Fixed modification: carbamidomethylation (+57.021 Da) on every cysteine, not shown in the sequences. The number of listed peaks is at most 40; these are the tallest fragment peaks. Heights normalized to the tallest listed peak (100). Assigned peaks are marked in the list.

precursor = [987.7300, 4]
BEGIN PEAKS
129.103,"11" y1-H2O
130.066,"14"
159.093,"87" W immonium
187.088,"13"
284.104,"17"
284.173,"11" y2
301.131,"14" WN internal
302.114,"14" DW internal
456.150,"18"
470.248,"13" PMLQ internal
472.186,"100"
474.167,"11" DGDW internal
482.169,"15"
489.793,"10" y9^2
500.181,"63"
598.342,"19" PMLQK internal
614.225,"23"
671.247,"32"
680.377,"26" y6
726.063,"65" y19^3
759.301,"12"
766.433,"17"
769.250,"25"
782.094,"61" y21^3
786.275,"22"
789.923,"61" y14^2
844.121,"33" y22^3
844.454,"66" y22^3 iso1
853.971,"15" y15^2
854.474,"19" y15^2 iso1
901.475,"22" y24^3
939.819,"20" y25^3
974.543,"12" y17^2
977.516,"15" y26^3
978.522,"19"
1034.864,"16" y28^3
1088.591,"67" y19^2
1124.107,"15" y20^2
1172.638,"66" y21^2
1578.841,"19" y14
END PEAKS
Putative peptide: SKQSDWNGDLDGDWPAPMLQKPPYQDGLKPEGIHK
P(correct): 90%
Mods: none | Calculated monoisotopic mass: 3946.8948 Da | Precursor error: -1.0 ppm | From protein: Calreticulin-3 (CALR3, Q96L12) | Residues: 238-272 | Neutral mass: 3946.891 Da | Stretches of unproven order: S1-N7, G8-D9, G12-D13, P17-M18, L19-Q20, P22-D26, G27-K29, P30-I33, H34-K35

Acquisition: The analysed material came from Homo sapiens. Fragmentation: HCD.